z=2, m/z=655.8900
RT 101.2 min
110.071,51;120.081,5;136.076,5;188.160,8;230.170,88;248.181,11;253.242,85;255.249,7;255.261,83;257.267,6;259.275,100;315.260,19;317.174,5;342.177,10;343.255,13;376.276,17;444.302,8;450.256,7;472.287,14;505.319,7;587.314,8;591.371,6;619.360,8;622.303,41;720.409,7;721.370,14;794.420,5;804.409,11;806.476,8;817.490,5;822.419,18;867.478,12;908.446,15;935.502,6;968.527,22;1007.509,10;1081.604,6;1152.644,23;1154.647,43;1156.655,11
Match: (tmt)-ITFTNEK(tmt) (99%)
Share of listed intensity explained: 26%
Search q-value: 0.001
Measured neutral mass: 1309.765 Da
Order not fixed by the main ion series: none
Peak annotations:
tag ion	230.170
y6	968.527
a1	315.260
y1	376.276
b1	343.255
y5	867.478
y3	619.360
b2	444.302
y4	720.409
y2	505.319
b6	935.502
b3	591.371
immonium F	120.081

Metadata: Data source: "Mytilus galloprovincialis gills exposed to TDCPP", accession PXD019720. Biological source: Mytilus galloprovincialis. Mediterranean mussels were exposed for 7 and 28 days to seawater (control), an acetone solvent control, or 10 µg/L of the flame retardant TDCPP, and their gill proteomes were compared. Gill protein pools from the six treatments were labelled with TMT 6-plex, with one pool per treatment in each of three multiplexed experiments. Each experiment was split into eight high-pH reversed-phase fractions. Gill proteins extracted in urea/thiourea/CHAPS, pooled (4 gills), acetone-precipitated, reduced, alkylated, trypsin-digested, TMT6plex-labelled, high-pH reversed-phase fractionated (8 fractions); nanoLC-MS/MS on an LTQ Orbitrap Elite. Experimental condition: run type: fraction series; material: gills; mixed conditions: control, solvent control (acetone) and TDCPP 10 µg/L at 7 and 28 days; extract: high pH reversed-phase peptide fraction; fraction: fraction 6. The sample was digested using trypsin. Spectrometer: LTQ Orbitrap Elite.